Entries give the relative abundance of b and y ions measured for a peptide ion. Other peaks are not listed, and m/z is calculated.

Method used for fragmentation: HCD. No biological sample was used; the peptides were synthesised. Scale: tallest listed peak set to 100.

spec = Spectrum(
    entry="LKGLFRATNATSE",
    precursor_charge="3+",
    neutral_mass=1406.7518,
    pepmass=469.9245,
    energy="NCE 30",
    x=[148.060,235.092,242.186,299.208,336.140,444.277,501.298,536.817,587.341,630.857,715.461,887.546,1072.626],
    h=[100.0,100.0,16.0,2.0,2.0,3.0,30.0,34.0,17.0,6.0,1.0,2.0,5.0],
    assignment=["y(1)","y(2)","b(2)","b(3)","y(3)","b(8)²⁺","b(9)²⁺","b(10)²⁺","b(11)²⁺","b(12)²⁺","b(6)","b(8)","b(10)"]
)

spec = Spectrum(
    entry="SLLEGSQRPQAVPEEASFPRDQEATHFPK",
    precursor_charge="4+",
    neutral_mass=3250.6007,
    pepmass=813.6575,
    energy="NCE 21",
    x=[201.123,244.166,314.207,436.235,443.250,500.271,548.791,584.309,587.304,633.844,662.650,695.673,715.362,765.717,780.384,794.389,808.403,815.902,846.423,871.463,889.109,918.119,937.127,954.465,980.141,993.471,1012.508,1017.836,1043.005,1055.530,1078.524,1167.612,1266.680],
    h=[42.8,4.3,27.1,4.3,14.3,1.4,4.3,22.9,2.9,30.0,54.3,2.9,2.9,1.4,2.9,5.7,17.1,2.9,8.6,4.3,7.1,12.9,84.3,2.9,91.4,100.0,8.6,61.4,2.9,2.9,2.9,2.9,11.4],
    assignment=["b(2)","y(2)","b(3)","b(8)²⁺","b(4)","b(5)","b(10)²⁺","b(11)²⁺","b(6)","b(12)²⁺","y(17)³⁺","y(18)³⁺","b(7)","b(21)³⁺","y(13)²⁺","y(21)³⁺","b(22)³⁺","y(14)²⁺","y(22)³⁺","b(8)","y(23)³⁺","y(24)³⁺","y(25)³⁺","b(26)³⁺","y(26)³⁺","y(17)²⁺","b(19)²⁺","y(27)³⁺","y(18)²⁺","y(28)³⁺","y(19)²⁺","b(11)","b(12)"]
)

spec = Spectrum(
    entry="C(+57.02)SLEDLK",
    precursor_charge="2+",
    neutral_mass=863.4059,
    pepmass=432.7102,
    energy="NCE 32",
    x=[147.113,248.070,260.197,309.179,361.154,375.224,490.197,504.266,605.224,617.350,704.383],
    h=[59.0,24.0,100.0,2.0,11.0,22.0,3.0,33.0,5.0,35.0,34.0],
    assignment=["y(1)","b(2)","y(2)","y(5)²⁺","b(3)","y(3)","b(4)","y(4)","b(5)","y(5)","y(6)"]
)

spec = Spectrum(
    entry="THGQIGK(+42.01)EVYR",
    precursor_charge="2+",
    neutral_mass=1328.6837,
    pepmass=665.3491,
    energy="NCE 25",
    x=[175.119,239.114,296.135,338.182,424.194,437.251,537.278,566.293,594.299,614.825,736.399,764.405,793.420,893.448,906.504,992.516,1034.563,1091.584,1155.579],
    h=[5.0,100.0,11.0,6.0,19.0,5.0,22.0,5.0,3.0,41.0,3.0,4.0,39.0,3.0,20.0,4.0,12.0,99.0,3.0],
    assignment=["y(1)","b(2)","b(3)","y(2)","b(4)","y(3)","b(5)","y(4)","b(6)","y(10)²⁺","y(5)","b(7)","y(6)","b(8)","y(7)","b(9)","y(8)","y(9)","b(10)"]
)

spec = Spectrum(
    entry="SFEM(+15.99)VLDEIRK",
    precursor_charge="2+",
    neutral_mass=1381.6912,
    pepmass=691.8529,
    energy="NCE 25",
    x=[147.113,235.108,303.214,364.150,416.298,510.281,511.186,545.341,574.803,610.254,618.800,648.337,660.367,723.338,773.452,838.365,872.520,967.408,1019.555,1148.598,1236.593],
    h=[4.0,16.0,9.0,10.0,7.0,11.0,15.0,16.0,29.0,13.0,4.0,5.0,100.0,4.0,35.0,5.0,17.0,2.0,10.0,8.0,2.0],
    assignment=["y(1)","b(2)","y(2)","b(3)","y(3)","y(8)²⁺","b(4)","y(4)","y(9)²⁺","b(5)","b(10)²⁺","y(10)²⁺","y(5)","b(6)","y(6)","b(7)","y(7)","b(8)","y(8)","y(9)","b(10)"]
)

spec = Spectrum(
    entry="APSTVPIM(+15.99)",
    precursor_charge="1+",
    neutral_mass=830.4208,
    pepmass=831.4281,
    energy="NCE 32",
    x=[166.053,169.097,256.129,279.137,357.177,376.190,456.245,475.258,666.382],
    h=[19.0,3.0,2.0,8.0,8.0,100.0,14.0,6.0,2.0],
    assignment=["y(1)","b(2)","b(3)","y(2)","b(4)","y(3)","b(5)","y(4)","b(7)"]
)

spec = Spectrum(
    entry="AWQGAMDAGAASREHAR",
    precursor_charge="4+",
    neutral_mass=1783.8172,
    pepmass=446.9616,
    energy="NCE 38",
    x=[175.119,246.156,258.124,334.683,378.199,383.215,386.182,413.718,443.204,448.214,449.236,477.747,512.258,513.265,570.779,636.299,637.291,671.818,700.328],
    h=[41.0,8.0,24.0,2.0,11.0,21.0,8.0,33.0,11.0,3.0,21.0,100.0,13.0,91.0,61.0,15.0,3.0,4.0,6.0],
    assignment=["y(1)","y(2)","b(2)","y(5)²⁺","y(6)²⁺","y(3)","b(3)","y(7)²⁺","b(4)","y(13)³⁺","y(8)²⁺","y(9)²⁺","y(4)","y(10)²⁺","y(11)²⁺","y(12)²⁺","b(13)²⁺","y(13)²⁺","y(14)²⁺"]
)

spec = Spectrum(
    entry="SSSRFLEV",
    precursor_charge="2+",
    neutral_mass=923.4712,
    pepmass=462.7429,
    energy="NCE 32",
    x=[118.086,175.071,247.129,283.140,339.682,404.203,418.204,565.273,663.382,678.357,750.414,807.400,837.446],
    h=[60.0,17.0,5.0,2.0,2.0,1.0,33.0,46.0,5.0,80.0,50.0,100.0,15.0],
    assignment=["y(1)","b(2)","y(2)","b(5)²⁺","b(6)²⁺","b(7)²⁺","b(4)","b(5)","y(5)","b(6)","y(6)","b(7)","y(7)"]
)

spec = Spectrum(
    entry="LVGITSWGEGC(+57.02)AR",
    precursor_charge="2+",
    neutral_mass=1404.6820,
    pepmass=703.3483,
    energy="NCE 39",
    x=[175.119,213.160,246.156,270.181,406.187,463.208,592.251,649.272,835.352,922.384,1023.431,1136.515,1193.537,1292.605],
    h=[31.0,59.0,8.0,71.0,2.0,44.0,8.0,72.0,46.0,59.0,100.0,8.0,70.0,6.0],
    assignment=["y(1)","b(2)","y(2)","b(3)","y(3)","y(4)","y(5)","y(6)","y(7)","y(8)","y(9)","y(10)","y(11)","y(12)"]
)

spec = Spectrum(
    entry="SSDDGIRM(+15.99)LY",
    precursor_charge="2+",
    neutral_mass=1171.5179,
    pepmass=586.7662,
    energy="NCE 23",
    x=[175.071,182.081,290.098,295.165,405.125,439.687,442.201,462.147,496.229,499.734,543.250,575.231,598.302,711.386,731.332,768.407,878.367,883.434,991.451,998.461,1085.493],
    h=[58.5,75.5,20.8,22.6,35.8,75.5,13.2,13.2,94.3,26.4,20.8,24.5,100.0,17.0,17.0,60.4,50.9,45.3,73.6,79.2,5.7],
    assignment=["b(2)","y(1)","b(3)","y(2)","b(4)","b(8)²⁺","y(3)","b(5)","b(9)²⁺","y(8)²⁺","y(9)²⁺","b(6)","y(4)","y(5)","b(7)","y(6)","b(8)","y(7)","b(9)","y(8)","y(9)"]
)

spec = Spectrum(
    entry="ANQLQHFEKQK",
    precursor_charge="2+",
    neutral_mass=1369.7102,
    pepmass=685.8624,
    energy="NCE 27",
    x=[147.113,186.087,275.171,314.146,403.266,427.230,529.293,532.309,548.780,555.289,593.322,612.810,650.344,679.377,692.347,816.436,839.416,944.495,968.458,1057.579,1096.553,1185.637,1224.612],
    h=[42.4,27.3,51.5,93.9,60.6,42.4,12.1,30.3,18.2,15.1,48.5,100.0,51.5,57.6,45.5,87.9,39.4,63.6,66.7,51.5,60.6,9.1,15.1],
    assignment=["y(1)","b(2)","y(2)","b(3)","y(3)","b(4)","y(8)²⁺","y(4)","b(9)²⁺","b(5)","y(9)²⁺","b(10)²⁺","y(10)²⁺","y(5)","b(6)","y(6)","b(7)","y(7)","b(8)","y(8)","b(9)","y(9)","b(10)"]
)